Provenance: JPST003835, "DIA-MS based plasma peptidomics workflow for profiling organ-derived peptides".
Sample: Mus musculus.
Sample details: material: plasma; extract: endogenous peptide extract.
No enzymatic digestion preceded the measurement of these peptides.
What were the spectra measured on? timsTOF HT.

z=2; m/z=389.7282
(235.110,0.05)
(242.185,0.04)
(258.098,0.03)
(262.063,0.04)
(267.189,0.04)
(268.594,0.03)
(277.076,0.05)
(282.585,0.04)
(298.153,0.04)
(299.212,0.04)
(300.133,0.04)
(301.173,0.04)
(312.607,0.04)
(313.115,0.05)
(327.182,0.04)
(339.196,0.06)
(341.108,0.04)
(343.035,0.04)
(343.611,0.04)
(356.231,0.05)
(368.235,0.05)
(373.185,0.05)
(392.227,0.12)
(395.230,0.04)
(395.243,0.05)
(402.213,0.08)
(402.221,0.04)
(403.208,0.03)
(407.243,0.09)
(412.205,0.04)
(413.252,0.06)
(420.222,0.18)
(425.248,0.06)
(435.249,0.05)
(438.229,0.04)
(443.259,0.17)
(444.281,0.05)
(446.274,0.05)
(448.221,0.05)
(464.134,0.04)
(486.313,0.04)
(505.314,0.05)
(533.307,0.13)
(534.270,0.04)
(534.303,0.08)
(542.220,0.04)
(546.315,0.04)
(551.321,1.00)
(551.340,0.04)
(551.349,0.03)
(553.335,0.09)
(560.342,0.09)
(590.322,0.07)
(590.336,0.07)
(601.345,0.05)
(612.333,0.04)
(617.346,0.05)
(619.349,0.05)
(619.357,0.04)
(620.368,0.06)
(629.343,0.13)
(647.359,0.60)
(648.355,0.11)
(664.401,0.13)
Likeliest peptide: GGLKGFSI (prob. 55%); alternatively GGIKSFGL (prob. 35%)
More than one peptide fits the precursor and some of the fragments.
Measured neutral mass: 777.442 Da
Fragment matches under the best match: 551.321 (y5); 647.359 (b7); 533.307 (y5-H2O); 664.401 (y6); 629.343 (b7-H2O); 413.252 (b5); 356.231 (b4); 395.243 (b5-H2O); 235.110 (FS internal); 299.212 (GLK internal); 619.357 (a7); 242.185 (LK internal)